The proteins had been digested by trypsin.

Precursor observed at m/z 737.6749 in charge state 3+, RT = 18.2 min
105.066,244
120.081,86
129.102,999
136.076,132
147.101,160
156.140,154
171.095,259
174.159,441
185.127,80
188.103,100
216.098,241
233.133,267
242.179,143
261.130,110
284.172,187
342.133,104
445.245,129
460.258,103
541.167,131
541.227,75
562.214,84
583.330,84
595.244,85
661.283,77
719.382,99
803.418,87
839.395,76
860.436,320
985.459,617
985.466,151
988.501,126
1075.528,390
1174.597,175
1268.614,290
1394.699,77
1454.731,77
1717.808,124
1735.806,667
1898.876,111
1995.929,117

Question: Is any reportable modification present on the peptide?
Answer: The answer is no.

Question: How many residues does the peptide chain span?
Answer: It contains 20 residues.

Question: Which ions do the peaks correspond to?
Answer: 583.330 is y(5), 803.418 is y(7) +GY, 860.436 is y(8) +G, 988.501 is y(9) +Q, 1075.528 is y(10) +S, 1174.597 is y(11) +V, 1394.699 is y(13) +GY, 1735.806 is y(16) +PED, 1898.876 is y(17) +Y, 1995.929 is y(18) +P, 216.098 is b(2) +SQ, 1717.808 is y(16)-H2O, 188.103 is a(2), 342.133 is PED internal, 562.214 is PEDGY internal, 661.283 is PEDGYV internal, 136.076 is imm(Y)

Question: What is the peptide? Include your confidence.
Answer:
  SQPYPEDGYVSQGGYASHIR - 0.99

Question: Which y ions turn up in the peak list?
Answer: y5, y7, y8, y9, y10, y11, y13, y16, y17 and y18.

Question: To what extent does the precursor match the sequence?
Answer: Referenced to the computed m/z of 737.6749, the error is 0.0 ppm.

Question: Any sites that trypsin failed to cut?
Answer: None were missed.

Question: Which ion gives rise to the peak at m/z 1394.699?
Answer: The ion observed at m/z 1394.699 is y(13). It represents the last 13 residues (GYVSQGGYASHIR), charge 1+.